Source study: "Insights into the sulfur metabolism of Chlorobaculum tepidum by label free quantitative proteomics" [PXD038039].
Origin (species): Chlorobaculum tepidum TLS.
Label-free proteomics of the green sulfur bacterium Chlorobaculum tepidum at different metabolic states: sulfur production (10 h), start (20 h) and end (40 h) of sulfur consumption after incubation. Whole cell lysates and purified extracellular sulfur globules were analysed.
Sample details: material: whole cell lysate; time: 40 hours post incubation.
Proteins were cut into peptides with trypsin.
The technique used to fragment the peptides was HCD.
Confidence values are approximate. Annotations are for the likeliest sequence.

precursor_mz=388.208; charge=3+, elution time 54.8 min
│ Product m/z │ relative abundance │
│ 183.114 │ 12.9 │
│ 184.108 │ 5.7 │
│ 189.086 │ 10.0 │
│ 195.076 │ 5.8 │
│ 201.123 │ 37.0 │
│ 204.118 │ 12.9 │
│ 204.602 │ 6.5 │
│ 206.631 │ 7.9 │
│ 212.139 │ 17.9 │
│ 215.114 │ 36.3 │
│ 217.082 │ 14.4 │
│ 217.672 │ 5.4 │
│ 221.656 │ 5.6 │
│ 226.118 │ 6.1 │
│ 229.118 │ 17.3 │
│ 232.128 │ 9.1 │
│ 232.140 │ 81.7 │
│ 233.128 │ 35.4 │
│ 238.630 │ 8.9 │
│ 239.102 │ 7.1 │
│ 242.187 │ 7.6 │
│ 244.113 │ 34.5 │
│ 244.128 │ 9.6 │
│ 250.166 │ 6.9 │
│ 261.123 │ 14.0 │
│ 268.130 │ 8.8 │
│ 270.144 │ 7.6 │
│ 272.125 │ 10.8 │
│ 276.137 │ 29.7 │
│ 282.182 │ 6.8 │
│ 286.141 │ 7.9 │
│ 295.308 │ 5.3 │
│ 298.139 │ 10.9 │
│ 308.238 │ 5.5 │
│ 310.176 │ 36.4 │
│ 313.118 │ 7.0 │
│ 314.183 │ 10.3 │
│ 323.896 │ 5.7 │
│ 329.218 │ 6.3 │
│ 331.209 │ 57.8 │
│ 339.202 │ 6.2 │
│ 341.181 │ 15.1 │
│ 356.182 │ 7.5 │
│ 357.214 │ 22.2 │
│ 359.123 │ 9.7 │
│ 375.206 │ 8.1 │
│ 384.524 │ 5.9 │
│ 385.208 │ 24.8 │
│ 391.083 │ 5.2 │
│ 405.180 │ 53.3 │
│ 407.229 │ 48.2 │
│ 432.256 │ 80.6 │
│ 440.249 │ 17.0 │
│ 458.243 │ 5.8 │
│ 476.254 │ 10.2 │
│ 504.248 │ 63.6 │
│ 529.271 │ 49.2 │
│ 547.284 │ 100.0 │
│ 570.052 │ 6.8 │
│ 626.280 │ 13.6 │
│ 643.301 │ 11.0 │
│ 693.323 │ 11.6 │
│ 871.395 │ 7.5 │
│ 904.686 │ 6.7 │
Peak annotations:
y2 +YK 310.18
y3 +P 407.23
y3(2+) 204.12
y6 +GDN 693.32
b2 +IK 242.19
b3 +D 357.21
y4-17 504.25
b3-18 339.20
a3 329.22
Rank 1: IKDIGDNPYK, almost certain
Molecular formula: C52H83N13O17; Intensity explained: 18%; Bonds covered: 5 of 9; Source protein: Heterodisulfide reductase, subunit A/hydrogenase, delta subunit, putative (CT0867, Q8KE25); Position in protein: 739-748; Protein's organism: Chlorobaculum tepidum
Apparently also in the isolation window: M[Oxidation]KEVIDTVGR [z=3] - y2 232.14, b2 276.14, y3 331.21, b3 405.18, y4 432.26, y5 547.28